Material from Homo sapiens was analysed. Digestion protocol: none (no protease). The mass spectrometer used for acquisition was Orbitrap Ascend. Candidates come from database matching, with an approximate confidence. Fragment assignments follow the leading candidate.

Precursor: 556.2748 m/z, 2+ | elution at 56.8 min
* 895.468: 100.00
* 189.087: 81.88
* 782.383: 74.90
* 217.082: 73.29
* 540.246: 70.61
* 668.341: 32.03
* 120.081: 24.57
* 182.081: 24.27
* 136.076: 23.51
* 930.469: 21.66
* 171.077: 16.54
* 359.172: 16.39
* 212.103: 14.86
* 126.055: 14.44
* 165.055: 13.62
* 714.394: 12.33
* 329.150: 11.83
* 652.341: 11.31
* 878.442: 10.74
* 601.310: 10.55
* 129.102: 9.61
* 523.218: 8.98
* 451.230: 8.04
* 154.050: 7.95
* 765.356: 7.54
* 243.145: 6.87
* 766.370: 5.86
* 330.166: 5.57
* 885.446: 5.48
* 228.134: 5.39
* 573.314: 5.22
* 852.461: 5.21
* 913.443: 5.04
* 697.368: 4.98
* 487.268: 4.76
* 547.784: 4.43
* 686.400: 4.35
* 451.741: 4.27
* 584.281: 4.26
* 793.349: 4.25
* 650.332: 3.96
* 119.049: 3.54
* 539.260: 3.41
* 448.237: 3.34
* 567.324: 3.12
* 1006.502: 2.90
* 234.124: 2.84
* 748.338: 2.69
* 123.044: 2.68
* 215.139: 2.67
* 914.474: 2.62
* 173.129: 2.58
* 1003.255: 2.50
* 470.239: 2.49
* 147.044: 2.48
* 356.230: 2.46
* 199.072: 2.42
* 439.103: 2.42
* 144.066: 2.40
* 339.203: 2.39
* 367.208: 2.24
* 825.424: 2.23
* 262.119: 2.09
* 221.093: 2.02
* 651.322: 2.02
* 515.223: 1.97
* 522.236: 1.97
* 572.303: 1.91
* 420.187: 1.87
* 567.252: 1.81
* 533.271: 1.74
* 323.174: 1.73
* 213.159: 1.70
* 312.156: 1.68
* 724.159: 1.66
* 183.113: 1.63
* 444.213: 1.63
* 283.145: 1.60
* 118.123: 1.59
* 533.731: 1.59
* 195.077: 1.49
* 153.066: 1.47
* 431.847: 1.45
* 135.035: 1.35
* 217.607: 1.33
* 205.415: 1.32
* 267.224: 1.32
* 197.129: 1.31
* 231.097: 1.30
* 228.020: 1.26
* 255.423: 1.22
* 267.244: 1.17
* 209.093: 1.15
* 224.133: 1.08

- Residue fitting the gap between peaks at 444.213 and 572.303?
  The spacing comes out at 128.090. That corresponds to lysine (K), residue mass 128.095.

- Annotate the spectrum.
  895.47 -> y7; 189.09 -> a2; 782.38 -> y6; 217.08 -> b2; 540.25 -> y4; 668.34 -> y5; 120.08 -> imm. F; 182.08 -> y1; 136.08 -> imm. Y; 930.47 -> b8; 359.17 -> internal-PNF; 212.10 -> internal-PN; 329.15 -> y2; 878.44 -> y7-NH3; 523.22 -> y4-NH3; 765.36 -> y6-NH3; 243.15 -> internal-NK; 766.37 -> b7-NH3; 330.17 -> b3; 228.13 -> internal-IN; 913.44 -> b8-NH3; 487.27 -> internal-KPNF; 448.24 -> y7 2+; 1006.50 -> y8-H2O; 234.12 -> internal-NF-CO; 356.23 -> internal-INK; 199.07 -> b2-H2O; 262.12 -> internal-NF; 522.24 -> y4-H2O; 572.30 -> b5; 312.16 -> b3-H2O; 444.21 -> b4

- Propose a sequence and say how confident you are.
  1. SEINKPNFY (99%)

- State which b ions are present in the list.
  b2, b3, b4, b5 and b8.

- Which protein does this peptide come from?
  Deoxynucleotidyltransferase terminal-interacting protein 2 (DNTTIP2, Q5QJE6), residues 253 to 261.

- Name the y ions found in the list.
  y1, y2, y4, y5, y6 and y7.